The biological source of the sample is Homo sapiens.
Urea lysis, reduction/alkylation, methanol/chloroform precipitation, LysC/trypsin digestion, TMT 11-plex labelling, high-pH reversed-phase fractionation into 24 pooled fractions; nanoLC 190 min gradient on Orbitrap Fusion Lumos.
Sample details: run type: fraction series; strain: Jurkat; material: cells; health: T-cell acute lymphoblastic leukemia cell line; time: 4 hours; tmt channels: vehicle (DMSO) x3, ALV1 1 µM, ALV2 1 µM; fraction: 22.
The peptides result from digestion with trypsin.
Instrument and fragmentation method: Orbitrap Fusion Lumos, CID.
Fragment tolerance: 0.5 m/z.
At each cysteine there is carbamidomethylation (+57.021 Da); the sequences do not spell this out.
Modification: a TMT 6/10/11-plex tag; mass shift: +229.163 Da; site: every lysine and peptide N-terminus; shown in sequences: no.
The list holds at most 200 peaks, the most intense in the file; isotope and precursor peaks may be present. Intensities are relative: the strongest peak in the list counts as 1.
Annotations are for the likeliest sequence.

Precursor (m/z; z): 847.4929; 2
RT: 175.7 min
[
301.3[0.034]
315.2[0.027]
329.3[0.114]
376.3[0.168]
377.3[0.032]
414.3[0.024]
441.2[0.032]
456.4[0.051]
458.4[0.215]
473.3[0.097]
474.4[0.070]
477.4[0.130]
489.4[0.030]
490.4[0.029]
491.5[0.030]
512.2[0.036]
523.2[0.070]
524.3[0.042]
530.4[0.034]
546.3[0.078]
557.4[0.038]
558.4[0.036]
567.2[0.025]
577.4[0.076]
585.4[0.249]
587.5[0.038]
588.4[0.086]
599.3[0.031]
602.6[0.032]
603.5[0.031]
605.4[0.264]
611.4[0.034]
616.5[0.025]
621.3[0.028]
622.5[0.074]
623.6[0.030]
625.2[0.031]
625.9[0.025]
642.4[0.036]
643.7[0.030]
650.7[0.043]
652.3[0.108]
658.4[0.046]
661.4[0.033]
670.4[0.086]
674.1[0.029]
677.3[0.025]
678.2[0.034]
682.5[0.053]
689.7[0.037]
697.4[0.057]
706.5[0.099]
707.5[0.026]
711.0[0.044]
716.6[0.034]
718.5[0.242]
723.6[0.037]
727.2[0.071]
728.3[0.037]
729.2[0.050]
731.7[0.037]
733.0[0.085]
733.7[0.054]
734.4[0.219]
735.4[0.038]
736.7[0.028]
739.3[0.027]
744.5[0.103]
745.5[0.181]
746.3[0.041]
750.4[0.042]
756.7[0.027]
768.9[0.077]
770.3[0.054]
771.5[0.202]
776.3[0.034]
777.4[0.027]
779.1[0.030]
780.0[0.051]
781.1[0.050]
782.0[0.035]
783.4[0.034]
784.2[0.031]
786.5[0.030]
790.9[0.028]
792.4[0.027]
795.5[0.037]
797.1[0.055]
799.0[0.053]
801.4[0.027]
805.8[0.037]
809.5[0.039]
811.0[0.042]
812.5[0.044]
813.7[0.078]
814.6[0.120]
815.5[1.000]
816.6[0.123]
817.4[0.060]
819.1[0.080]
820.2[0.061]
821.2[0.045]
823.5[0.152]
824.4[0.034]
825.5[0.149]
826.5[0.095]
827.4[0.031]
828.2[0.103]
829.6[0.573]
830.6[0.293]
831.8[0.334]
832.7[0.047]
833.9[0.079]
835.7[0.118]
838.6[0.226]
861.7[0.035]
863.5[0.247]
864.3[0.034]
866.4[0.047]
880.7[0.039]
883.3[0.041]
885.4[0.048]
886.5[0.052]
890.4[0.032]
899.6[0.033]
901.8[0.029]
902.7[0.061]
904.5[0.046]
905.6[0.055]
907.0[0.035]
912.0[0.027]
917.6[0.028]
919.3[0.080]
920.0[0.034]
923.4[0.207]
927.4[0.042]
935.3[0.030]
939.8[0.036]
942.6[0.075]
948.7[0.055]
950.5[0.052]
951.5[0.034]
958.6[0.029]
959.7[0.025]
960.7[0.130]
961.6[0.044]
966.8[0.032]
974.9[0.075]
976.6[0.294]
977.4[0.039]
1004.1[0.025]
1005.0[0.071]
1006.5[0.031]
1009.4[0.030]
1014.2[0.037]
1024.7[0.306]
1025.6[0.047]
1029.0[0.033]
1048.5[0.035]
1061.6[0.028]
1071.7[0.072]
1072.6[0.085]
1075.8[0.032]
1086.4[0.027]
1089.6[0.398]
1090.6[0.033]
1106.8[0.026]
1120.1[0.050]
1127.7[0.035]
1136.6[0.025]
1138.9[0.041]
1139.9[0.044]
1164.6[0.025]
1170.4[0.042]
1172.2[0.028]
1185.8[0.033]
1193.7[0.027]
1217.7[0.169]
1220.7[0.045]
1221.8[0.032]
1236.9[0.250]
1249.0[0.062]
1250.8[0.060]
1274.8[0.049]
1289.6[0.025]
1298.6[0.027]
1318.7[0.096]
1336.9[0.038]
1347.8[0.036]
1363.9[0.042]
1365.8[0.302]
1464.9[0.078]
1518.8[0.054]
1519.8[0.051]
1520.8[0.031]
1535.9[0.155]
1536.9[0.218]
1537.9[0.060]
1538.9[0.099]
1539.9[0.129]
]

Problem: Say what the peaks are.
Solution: 301.3 = a_1; 329.3 = b_1; 376.3 = y_1; 377.3 = y_1 13C; 458.4 = b_2; 477.4 = y_2; 577.4 = a_3; 588.4 = y_3-NH3 or b_3-NH3; 605.4 = y_3 or b_3; 706.5 = a_4; 718.5 = y_4; 734.4 = b_4; 735.4 = b_4 13C; 814.6 = y_5-NH3; 831.8 = y_5; 832.7 = y_5 13C; 838.6 = precursor-H2O 2+; 863.5 = b_5; 864.3 = b_5 13C; 942.6 = y_6-H2O; 960.7 = y_6; 961.6 = y_6 13C; 976.6 = b_6; 977.4 = b_6 13C; 1072.6 = y_7-NH3 or b_7-NH3; 1089.6 = y_7; 1090.6 = y_7 13C; 1217.7 = b_8; 1236.9 = y_8; 1318.7 = b_9; 1347.8 = y_9-H2O; 1365.8 = y_9

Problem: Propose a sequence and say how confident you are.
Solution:
* VEFEELLQTK (confidence 0.99)

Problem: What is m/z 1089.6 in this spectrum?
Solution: The ion at m/z 1089.6 is y_7, corresponding to the last 7 residues (EELLQTK), charge 1+.

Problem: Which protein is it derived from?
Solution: PDZ domain-containing protein 8 (PDZD8, Q8NEN9), residues 125 to 134.

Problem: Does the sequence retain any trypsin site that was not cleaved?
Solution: None present.

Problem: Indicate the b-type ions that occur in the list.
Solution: b1, b2, b4, b5, b6, b8 and b9.